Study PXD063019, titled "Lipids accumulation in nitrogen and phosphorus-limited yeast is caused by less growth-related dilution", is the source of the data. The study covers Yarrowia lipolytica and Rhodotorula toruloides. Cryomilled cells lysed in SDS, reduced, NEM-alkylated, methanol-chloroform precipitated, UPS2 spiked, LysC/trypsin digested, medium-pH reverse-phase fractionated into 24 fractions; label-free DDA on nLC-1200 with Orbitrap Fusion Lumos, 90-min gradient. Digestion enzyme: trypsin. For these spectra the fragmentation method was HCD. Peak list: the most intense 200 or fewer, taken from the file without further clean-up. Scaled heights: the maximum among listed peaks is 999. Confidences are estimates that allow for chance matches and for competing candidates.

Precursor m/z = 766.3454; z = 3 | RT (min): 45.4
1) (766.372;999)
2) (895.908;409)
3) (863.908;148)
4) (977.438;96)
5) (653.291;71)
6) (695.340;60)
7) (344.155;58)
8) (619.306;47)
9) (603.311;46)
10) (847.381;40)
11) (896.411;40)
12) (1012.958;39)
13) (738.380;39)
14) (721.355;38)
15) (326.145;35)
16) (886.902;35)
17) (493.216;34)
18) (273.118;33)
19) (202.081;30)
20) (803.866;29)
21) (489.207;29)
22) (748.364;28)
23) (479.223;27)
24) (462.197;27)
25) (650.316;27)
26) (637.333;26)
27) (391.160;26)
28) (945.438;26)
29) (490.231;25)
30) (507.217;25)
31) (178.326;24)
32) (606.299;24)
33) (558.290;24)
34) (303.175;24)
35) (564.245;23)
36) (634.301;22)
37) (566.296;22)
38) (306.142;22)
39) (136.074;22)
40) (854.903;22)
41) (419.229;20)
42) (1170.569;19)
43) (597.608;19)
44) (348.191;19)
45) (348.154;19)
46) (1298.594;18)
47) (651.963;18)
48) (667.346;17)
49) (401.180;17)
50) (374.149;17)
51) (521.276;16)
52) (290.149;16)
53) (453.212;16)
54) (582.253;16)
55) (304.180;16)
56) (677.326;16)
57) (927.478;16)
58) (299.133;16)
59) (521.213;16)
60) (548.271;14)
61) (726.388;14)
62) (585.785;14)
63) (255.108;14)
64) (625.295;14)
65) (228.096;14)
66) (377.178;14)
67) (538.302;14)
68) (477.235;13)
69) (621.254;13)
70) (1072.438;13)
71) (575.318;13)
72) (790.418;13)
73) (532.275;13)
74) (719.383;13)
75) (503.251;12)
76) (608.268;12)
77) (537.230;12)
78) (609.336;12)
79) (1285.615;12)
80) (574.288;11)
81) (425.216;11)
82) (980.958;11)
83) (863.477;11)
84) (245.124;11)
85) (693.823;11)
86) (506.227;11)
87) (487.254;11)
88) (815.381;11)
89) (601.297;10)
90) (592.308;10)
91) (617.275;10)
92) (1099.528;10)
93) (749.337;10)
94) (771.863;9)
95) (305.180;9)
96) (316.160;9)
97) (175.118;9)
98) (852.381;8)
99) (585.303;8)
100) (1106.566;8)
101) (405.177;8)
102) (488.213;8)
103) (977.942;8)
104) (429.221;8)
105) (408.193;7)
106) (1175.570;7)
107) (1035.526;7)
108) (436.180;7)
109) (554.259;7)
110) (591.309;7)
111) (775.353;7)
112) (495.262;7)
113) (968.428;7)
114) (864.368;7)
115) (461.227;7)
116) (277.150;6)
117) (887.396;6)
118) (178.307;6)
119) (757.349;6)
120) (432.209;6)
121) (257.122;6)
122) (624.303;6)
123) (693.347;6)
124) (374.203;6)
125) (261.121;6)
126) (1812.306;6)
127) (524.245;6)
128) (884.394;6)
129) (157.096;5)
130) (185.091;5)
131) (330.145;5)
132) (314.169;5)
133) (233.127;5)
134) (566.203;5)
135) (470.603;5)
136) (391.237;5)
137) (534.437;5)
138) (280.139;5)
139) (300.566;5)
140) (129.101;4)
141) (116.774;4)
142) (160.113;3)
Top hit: SGGAAYPSGYTDAGDHALIGNM(+15.99)R
Match probability: 99%
Modifications: oxidation on M22
Elemental formula: C96H145N29O35S
Calculated monoisotopic mass: 2296.0179 Da
Precursor mass error: -1.5 ppm
Share of listed intensity explained: 39%
Bonds covered: 16 of 22
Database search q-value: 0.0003
Residues the ladder does not order: S1-G3, T11-D12, G14-D15, G20-M22
Annotated peaks:
895.908,y17^2+
863.908,y17-64^2+
977.438,y18^2+
344.155,b5
847.381,y16^2+
896.411,y17^2+ M+1
1012.958,y19^2+
326.145,b5-18
886.902,y17-18^2+
493.216,y4
273.118,b4
202.081,b3
803.866,y15^2+
489.207,b6-18
479.223,a6
945.438,y18-64^2+
507.217,b6
606.299,y5
306.142,int. AAY
136.074,immonium Y
1170.569,y11
348.154,int. YPS
927.478,y8
585.785,y11^2+
255.108,b4-18
621.254,int. PSGYTD
790.418,y7
719.383,y6
980.958,y19-64^2+
863.477,y8-64
245.124,a4
693.823,y13^2+
815.381,y16-64^2+
1099.528,y10
771.863,y15-64^2+
316.160,a5
175.118,y1
1106.566,y11-64
405.177,int. YPSG
977.942,y18^2+ M+1
429.221,y4-64
1035.526,y10-64
775.353,y14^2+
968.428,y18-18^2+
887.396,y17-18^2+ M+1
257.122,int. GGAA
261.121,int. YP
157.096,int. PS-28
185.091,int. PS
330.145,int. YPS-18
233.127,int. YP-28